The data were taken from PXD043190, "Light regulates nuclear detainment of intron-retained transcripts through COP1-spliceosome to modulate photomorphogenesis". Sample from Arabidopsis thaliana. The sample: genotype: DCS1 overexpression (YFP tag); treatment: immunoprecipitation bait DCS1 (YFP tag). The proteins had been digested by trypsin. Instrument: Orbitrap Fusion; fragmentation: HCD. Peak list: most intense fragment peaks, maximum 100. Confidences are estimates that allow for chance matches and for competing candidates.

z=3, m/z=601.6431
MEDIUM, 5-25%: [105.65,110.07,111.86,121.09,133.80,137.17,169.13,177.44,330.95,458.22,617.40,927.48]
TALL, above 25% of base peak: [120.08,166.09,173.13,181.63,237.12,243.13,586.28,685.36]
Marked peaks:
ion	m/z
Imm-F	120.08
y1	166.09
a2	173.13
y2	237.12
int(LE)	243.13
b5	586.28
b6	685.36
b8	927.48
Peptide matches:
#1 TVEQQVLESNPVLEAF (confidence 90%)
Error: -1.3 ppm
Share of listed intensity explained: 59%
Bond coverage: 5 of 15
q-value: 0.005
Precursor neutral mass: 1801.907 Da
Residues whose order the peaks leave open: T1-Q5, L7-E8, S9-E14